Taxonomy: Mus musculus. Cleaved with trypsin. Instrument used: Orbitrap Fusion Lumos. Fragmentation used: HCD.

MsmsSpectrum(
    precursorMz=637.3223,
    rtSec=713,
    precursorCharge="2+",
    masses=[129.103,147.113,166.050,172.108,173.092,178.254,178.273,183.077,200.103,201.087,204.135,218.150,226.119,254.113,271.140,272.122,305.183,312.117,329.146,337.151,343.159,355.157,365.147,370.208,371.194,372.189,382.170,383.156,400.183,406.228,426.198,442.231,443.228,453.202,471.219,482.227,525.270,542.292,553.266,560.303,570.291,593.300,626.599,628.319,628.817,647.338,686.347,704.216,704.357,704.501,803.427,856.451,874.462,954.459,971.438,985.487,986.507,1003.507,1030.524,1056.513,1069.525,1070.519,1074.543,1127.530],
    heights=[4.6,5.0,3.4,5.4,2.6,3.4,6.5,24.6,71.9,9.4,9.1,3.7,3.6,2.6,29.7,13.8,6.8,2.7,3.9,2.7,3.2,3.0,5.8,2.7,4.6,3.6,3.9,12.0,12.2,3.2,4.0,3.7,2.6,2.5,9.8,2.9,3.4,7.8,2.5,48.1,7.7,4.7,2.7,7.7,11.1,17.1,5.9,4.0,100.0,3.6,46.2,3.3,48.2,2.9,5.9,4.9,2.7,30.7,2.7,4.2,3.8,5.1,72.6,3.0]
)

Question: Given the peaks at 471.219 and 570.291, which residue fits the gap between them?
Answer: Peak-to-peak difference 99.072; matches valine (V), residue mass 99.068.

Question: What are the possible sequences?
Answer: AQAEAVGSPGTSAK
Match confidence: high, 99%

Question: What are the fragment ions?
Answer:
129.103: y1-H2O+
147.113: y1+
172.108: a2+
173.092: int. AE-CO
183.077: b2-NH3+
200.103: b2+
201.087: int. AE
218.150: y2+
254.113: b3-NH3+
271.140: b3+
272.122: int. AEA
305.183: y3+
329.146: int. QAE
343.159: int. SPGT
371.194: int. AEAV
372.189: a4+
382.170: b4-H2O+
383.156: b4-NH3+
400.183: b4+
406.228: y4+
443.228: a5+
471.219: b5+
542.292: y6-H2O+
553.266: b6-NH3+
560.303: y6+
570.291: b6+
628.319: prec-H2O++
628.817: prec-H2O++ 13C
647.338: y7+
686.347: y8-H2O+
704.357: y8+
803.427: y9+
856.451: y10-H2O+
874.462: y10+
985.487: y11-H2O+
1003.507: y11+
1074.543: y12+
1127.530: b13+

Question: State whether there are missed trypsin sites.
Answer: Zero.

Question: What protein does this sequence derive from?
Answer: Melanoma-associated antigen B4 (Mageb4, A2A9R3), residues 318 to 331.

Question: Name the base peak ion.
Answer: That's y8+ at m/z 704.357, in other words the last 8 residues (GSPGTSAK), charge 1+.